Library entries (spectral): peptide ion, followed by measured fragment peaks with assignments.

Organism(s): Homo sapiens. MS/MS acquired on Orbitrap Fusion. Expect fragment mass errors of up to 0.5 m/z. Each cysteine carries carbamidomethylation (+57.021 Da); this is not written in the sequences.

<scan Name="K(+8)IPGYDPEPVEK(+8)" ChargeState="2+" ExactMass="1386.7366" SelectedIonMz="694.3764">
<masses>129.10 136.11 137.09 155.06 185.09 199.07 232.15 244.03 250.19 266.15 284.15 318.11 343.09 413.22 433.17 434.09 480.30 481.27 526.29 569.85 570.76 655.34 659.25 666.36 667.36 677.28 706.35 707.32 784.39 885.40 942.42 943.39 984.41 1041.42 1042.45 1057.44 1138.48 1139.48 1140.47 1172.43</masses>
<heights>0.08 0.16 1.00 0.19 0.17 0.10 0.08 0.24 0.08 0.11 0.29 0.08 0.08 0.10 0.31 0.13 0.35 0.11 0.16 0.38 0.09 0.19 0.17 0.09 0.09 0.09 0.58 0.22 0.22 0.12 0.18 0.09 0.10 0.13 0.09 0.08 0.35 0.25 0.10 0.09</heights>
<assignment>"" "immonium Y" "y1-H2O" "y1" "" "" "b2-H2O" "" "b2" "y2-H2O" "y2" "" "" "" "" "" "y4" "y4 isotope" "" "y10++" "" "" "" "" "" "" "y6" "y6 isotope" "" "" "" "" "y8" "y9" "y9 isotope" "" "y10" "y10 isotope" "" ""</assignment>
</scan>
Conf.: almost certain

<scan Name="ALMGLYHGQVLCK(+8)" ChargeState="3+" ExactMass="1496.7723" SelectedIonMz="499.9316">
<masses>133.09 136.07 137.07 155.09 156.07 157.08 158.11 169.13 185.11 186.10 189.06 212.14 217.12 235.17 252.15 253.09 298.13 301.18 302.16 315.17 323.15 422.26 425.23 425.86 428.21 450.28 506.67 527.32 535.27 591.90 642.35 657.40 712.34 713.32 755.36 787.34 849.39 850.41 886.35 1012.39</masses>
<heights>0.18 0.32 0.40 0.21 0.11 1.00 0.12 0.13 0.37 0.10 0.17 0.10 0.13 0.10 0.10 0.17 0.10 0.12 0.19 0.46 0.10 0.23 0.27 0.11 0.13 0.19 0.12 0.11 0.10 0.19 0.19 0.19 0.38 0.15 0.10 0.11 0.23 0.11 0.15 0.10</heights>
<assignment>"" "immonium Y" "y1-H2O" "y1" "" "a2" "" "" "b2" "" "" "" "" "" "" "" "b3-H2O or y2-NH3" "" "" "y2" "" "b8++" "y7++" "" "y3" "" "y8++" "y4" "" "y10++" "" "y11++" "y6" "y6 isotope" "" "" "y7" "y7 isotope" "" "y8"</assignment>
</scan>
Conf.: almost certain

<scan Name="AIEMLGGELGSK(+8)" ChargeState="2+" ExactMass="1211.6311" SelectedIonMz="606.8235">
<masses>120.09 136.11 137.11 155.04 157.09 158.04 169.10 184.99 186.04 187.04 201.11 217.13 219.09 233.09 244.04 247.08 254.08 299.17 301.21 314.09 412.22 417.17 479.13 488.21 498.17 550.12 598.27 611.29 655.34 656.33 768.36 769.39 780.36 895.38 899.45 900.42 966.41 967.48 1028.46 1029.42</masses>
<heights>0.81 0.22 0.22 0.19 1.00 0.14 0.13 0.71 0.14 0.11 0.14 0.22 0.61 0.11 0.12 0.22 0.10 0.24 0.14 0.34 0.27 0.14 0.13 0.15 0.17 0.18 0.16 0.17 0.71 0.21 0.41 0.12 0.11 0.14 0.26 0.13 0.31 0.19 0.25 0.21</heights>
<assignment>"" "" "" "y1" "a2" "" "" "b2" "" "" "" "" "" "" "" "" "" "y3" "" "b3" "y4" "a4" "" "" "" "" "y6" "" "y7" "y7 isotope" "y8" "y8 isotope" "" "" "y9" "y9 isotope" "" "" "y10" ""</assignment>
</scan>
Conf.: almost certain

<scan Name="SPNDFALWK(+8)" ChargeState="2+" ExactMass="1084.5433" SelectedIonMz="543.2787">
<masses>120.08 133.08 136.06 137.04 155.12 157.06 159.01 167.15 185.09 212.08 217.11 234.16 252.11 296.16 324.11 327.18 331.18 334.11 341.17 342.12 377.10 414.09 429.20 447.18 448.15 454.28 491.42 499.84 514.28 525.35 528.15 561.16 582.41 672.35 673.36 718.35 787.37 901.41 902.42 955.53</masses>
<heights>0.31 0.12 0.22 0.70 0.54 1.00 0.57 0.13 0.58 0.24 0.11 0.18 0.14 0.15 0.14 0.32 0.26 0.15 0.84 0.13 0.18 0.12 0.14 0.12 0.29 0.29 0.14 0.55 0.20 0.23 0.13 0.13 0.52 0.29 0.16 0.16 0.30 0.64 0.30 0.24</heights>
<assignment>"immonium F" "" "" "y1-H2O" "y1" "a2" "immonium W" "b2-H2O" "b2" "" "" "" "" "" "y2-NH3" "" "" "" "y2" "" "" "b4" "" "" "" "y3" "" "y8++" "" "y4" "" "b5" "" "y5" "y5 isotope" "" "y6" "y7" "y7 isotope" ""</assignment>
</scan>
Conf.: almost certain